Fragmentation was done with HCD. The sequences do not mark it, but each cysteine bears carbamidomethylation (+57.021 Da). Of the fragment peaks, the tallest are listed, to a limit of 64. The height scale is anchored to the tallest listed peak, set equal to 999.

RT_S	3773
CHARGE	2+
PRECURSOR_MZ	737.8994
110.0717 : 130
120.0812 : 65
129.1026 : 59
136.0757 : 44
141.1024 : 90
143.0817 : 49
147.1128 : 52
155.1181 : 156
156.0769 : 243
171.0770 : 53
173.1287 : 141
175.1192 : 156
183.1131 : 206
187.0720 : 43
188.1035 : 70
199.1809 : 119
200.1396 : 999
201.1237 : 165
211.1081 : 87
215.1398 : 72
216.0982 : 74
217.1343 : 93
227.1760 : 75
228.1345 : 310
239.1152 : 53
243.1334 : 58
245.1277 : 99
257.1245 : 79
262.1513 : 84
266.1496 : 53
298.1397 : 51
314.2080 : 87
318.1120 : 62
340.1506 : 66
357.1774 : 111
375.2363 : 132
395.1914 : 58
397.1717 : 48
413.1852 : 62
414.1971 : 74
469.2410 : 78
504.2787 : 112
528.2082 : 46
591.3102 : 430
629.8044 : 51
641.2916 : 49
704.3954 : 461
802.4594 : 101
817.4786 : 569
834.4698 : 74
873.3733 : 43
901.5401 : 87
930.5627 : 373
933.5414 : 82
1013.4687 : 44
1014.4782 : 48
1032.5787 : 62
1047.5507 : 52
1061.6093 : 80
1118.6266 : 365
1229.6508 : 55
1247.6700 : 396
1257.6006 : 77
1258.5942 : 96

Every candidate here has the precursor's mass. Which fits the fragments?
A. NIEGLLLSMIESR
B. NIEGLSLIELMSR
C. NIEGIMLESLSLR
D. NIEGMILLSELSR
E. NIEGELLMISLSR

It is D, NIEGMILLSELSR.

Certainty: 99%
Peaks accounted for: 175.1192: y1, 262.1513: y2, 375.2363: y3, 504.2787: y4, 591.3102: y5, 704.3954: y6, 817.4786: y7, 930.5627: y8, 1061.6093: y9, 1118.6266: y10, 1247.6700: y11, 228.1345: b2, 357.1774: b3, 414.1971: b4, 245.1277: y2-NH3, 1229.6508: y11-H2O, 211.1081: b2-NH3, 340.1506: b3-NH3, 397.1717: b4-NH3, 528.2082: b5-NH3, 641.2916: b6-NH3, 200.1396: a2, 173.1287: int LS-CO, 183.1131: int LS-H2O, 187.0720: int EG, 199.1809: int IL-CO, 201.1237: int LS, 215.1398: int IE-CO, 227.1760: int IL, 243.1334: int IE, 314.2080: int LLS, 318.1120: int EGM